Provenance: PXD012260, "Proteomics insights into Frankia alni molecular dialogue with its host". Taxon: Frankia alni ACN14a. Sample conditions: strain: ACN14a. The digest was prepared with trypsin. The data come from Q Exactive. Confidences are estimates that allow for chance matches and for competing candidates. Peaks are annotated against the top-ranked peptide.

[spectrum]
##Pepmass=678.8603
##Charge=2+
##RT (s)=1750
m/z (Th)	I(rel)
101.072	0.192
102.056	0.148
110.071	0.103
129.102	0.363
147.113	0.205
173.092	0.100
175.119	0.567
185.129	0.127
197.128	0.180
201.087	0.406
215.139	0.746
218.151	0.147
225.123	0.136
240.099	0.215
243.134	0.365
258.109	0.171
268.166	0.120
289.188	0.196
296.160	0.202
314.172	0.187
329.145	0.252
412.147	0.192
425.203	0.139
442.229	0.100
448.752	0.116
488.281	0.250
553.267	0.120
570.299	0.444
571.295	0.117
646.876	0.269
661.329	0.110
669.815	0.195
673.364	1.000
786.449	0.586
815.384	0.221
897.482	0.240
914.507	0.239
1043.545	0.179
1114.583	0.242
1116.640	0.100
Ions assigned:
- 147.113: y1 +K
- 218.151: y2 +A
- 289.188: y3 +A
- 488.281: y5 +AQ
- 673.364: y7 +GQ
- 786.449: y8 +L
- 914.507: y9 +Q
- 1043.545: y10 +E
- 1114.583: y11 +A
- 243.134: b2 +EL
- 314.172: b3 +A
- 129.102: y1-H2O
- 897.482: y9-NH3
- 225.123: b2-H2O
- 296.160: b3-H2O
- 425.203: b4-H2O
- 553.267: b5-H2O
- 102.056: a1
- 215.139: a2
- 173.092: int. AE-CO
- 185.129: int. LA
- 201.087: int. AE
- 240.099: int. EQ-H2O
- 258.109: int. EQ
- 329.145: int. AEQ
- 442.229: int. LAEQ
- 101.072: immonium Q
Possible identities:
1. ELAEQLGQAQAAK (confidence 0.99)
Molecular formula: C57H97N17O21
Monoisotopic mass: 1355.7045 Da
Intensity explained: 73%
Bonds covered: 9 of 12
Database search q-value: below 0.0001
Protein: Clp-family ATP-binding protease (FRAAL4431, Q0RHF5)
Order taken from the database: E1-L2, G7-Q8, A9-Q10